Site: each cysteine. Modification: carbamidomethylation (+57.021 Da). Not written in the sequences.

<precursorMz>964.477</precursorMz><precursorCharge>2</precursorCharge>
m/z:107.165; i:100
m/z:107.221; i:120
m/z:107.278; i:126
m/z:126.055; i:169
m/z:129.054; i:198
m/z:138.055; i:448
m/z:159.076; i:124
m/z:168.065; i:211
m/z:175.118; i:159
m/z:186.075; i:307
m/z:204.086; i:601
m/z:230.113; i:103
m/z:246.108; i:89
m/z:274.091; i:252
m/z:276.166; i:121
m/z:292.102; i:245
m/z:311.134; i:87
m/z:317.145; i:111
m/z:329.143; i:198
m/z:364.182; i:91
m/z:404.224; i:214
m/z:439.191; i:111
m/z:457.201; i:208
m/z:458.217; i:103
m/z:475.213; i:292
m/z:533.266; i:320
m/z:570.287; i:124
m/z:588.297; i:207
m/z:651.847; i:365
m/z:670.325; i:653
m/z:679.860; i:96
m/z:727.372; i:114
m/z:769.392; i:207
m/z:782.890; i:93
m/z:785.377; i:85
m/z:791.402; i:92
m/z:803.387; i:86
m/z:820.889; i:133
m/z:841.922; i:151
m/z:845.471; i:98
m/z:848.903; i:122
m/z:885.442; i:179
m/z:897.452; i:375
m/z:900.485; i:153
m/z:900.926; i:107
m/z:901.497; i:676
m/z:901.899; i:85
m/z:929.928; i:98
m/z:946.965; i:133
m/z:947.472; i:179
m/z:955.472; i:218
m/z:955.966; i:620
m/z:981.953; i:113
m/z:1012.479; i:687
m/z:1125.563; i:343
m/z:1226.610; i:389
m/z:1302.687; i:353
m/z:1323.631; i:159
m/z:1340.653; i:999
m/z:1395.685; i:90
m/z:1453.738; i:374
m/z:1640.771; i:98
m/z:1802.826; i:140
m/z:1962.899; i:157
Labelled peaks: {"1340.653": "y11", "1012.479": "y8", "670.325": "y5", "955.966": "p-17^2", "1226.610": "y10", "897.452": "y7", "1453.738": "y12", "1125.563": "y9", "533.266": "y4", "475.213": "b5", "955.472": "p-18^2", "404.224": "y3", "457.201": "b5-18", "588.297": "b6", "769.392": "y6", "329.143": "b4-18", "885.442": "y15^2", "175.118": "y1", "1323.631": "y11-17", "841.922": "y14^2", "159.076": "b2", "570.287": "b6-18", "276.166": "y2", "727.372": "y12^2", "317.145": "internal STQ", "230.113": "internal TQ", "782.890": "y13-17^2", "791.402": "y13^2", "1395.685": "b13", "246.108": "b3", "803.387": "b8", "785.377": "b8-18"}
Peptide: SASTQINTIDQVHEQTR
Confidence: 99%
Other candidates: none
PTMs: none | Elemental formula: C78H130N26O31 | Calculated monoisotopic mass: 1926.9395 Da | Explained intensity: 57% | Observed mass: 1926.939 Da

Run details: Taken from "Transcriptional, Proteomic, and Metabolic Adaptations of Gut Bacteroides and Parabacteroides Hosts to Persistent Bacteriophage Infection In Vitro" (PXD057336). Digest: trypsin. Spectra from Orbitrap Exploris 480, fragmentation method HCD.